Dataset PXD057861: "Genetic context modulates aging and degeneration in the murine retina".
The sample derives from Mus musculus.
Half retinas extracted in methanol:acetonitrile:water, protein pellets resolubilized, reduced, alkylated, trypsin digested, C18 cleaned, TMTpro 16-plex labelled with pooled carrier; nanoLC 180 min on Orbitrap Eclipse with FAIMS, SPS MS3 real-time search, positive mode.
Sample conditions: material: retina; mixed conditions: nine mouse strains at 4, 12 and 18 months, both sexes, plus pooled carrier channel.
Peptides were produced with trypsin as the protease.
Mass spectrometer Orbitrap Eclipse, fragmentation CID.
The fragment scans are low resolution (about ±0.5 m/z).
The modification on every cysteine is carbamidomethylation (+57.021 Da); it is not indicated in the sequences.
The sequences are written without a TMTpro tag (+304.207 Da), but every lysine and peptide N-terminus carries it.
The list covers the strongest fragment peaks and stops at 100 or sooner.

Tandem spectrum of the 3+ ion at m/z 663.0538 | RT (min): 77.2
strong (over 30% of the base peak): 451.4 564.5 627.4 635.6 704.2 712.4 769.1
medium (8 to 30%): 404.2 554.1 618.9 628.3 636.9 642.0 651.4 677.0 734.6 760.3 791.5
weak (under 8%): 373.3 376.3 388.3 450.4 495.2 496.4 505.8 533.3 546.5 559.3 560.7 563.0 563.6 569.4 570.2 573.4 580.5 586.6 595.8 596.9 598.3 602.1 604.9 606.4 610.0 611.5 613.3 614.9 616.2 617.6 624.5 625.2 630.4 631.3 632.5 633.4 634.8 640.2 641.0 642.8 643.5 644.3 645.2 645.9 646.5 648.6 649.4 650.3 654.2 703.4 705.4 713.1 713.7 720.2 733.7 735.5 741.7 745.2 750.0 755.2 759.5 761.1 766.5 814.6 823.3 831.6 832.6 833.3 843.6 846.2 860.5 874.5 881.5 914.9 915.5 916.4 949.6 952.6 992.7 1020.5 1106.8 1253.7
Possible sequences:
- VTQASSNNFVAIK, probability 0.99
Molecular formula: C76[13C]14H149N19[15N]4O26 | Calculated monoisotopic mass: 1986.1395 Da | Cleavages seen: 9 of 12 | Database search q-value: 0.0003 | From protein: UBX domain-containing protein 4 (Ubxn4, Q8VCH8) | Residues: 45-57 | Order not shown by the fragments: T2-Q3, A4-S5, S6-N7
Identified fragments: 627.4 = b9++; 769.1 = b12++; 451.4 = y1; 712.4 = b11++; 635.6 = y3; 564.5 = y2; 677.0 = b10++; 734.6 = y4; 554.1 = b8++; 404.2 = b1; 791.5 = b5; 633.4 = b3; 881.5 = y5; 735.5 = y4 isotope; 992.7 = b7; 376.3 = a1; 1253.7 = b9